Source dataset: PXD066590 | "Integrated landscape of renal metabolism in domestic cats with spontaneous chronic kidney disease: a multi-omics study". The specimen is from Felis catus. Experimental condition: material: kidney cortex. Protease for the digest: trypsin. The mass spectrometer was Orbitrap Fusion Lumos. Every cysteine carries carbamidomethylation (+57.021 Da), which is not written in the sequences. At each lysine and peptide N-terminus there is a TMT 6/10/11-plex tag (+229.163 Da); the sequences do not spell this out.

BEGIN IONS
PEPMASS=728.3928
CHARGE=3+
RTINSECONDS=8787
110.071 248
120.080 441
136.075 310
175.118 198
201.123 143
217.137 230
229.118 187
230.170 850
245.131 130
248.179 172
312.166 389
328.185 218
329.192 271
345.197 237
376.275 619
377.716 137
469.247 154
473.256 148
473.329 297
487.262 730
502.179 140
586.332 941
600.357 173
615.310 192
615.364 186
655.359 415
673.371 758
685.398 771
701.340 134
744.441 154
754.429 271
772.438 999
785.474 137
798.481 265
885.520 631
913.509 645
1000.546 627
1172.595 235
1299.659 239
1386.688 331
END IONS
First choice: DQLSVLDNGVDIVVGTPGR, probable
Chemical formula: C91[13C]4H160N25[15N]O32 | Precursor error: -10.6 ppm | Intensity explained: 63% | Bond coverage: 12 of 18 | From protein: ATP-dependent RNA helicase (DDX1, A0ABI7X6H9) | Residues: 331-349 | Taxon: Felis catus
Peak assignments: y1 (175.12) | y3 (329.19) | y5 (487.26) | y7 (685.40) | y8 (798.48) | y9 (913.51) | b1 (345.20) | b2 (473.26) | b4 (673.37) | b5 (772.44) | b6 (885.52) | b7 (1000.55) | y3-NH3 (312.17) | y5-H2O (469.25) | b4-H2O (655.36) | b5-H2O (754.43) | a5 (744.44) | int LS (201.12) | int LD (229.12) | int VLD (328.19) | whole tag (230.17)